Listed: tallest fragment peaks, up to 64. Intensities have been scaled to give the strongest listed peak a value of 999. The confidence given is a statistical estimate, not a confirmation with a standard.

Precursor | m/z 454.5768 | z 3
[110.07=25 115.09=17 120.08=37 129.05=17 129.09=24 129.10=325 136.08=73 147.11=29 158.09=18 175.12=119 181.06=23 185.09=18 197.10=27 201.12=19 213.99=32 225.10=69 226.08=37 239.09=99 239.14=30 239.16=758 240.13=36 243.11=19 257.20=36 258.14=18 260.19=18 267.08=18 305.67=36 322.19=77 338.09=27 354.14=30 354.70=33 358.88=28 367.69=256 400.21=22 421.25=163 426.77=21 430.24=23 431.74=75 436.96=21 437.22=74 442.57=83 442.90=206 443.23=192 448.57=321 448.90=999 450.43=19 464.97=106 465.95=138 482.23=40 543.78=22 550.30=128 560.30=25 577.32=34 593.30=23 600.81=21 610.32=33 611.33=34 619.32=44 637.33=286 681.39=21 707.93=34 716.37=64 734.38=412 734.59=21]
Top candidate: QNEKKPSEVFR (almost certain, 99%)
Mods: none | Precursor mass error: -1.0 ppm | Matched intensity: 56% | Bonds covered: 8 of 10 | Protein: E3 ubiquitin-protein ligase Jade-2 (JADE2, Q9NQC1) | Residues: 44-54 | Precursor neutral mass: 1360.709 Da | Order taken from the database: Q1-N2, E3-K4
Fragment ions: 448.90: prec-17^3+, 734.38: y6, 448.57: prec-18^3+, 637.33: y5, 367.69: y6^2+, 421.25: y3, 550.30: y4, 175.12: y1, 322.19: y2, 431.74: y7^2+, 225.10: b2-18, 716.37: y6-18, 619.32: y5-18, 482.23: b4-18, 120.08: imm F, 226.08: b2-17, 240.13: internal EK-18, 257.20: internal KK, 305.67: b5-18^2+, 611.33: b5-17, 610.32: b5-18, 354.14: b3-18, 560.30: y9^2+, 243.11: b2, 158.09: y1-17, 258.14: internal EK, 185.09: internal PS

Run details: Organism(s): Homo sapiens. The proteins underwent trypsin digestion. Acquired with HCD fragmentation.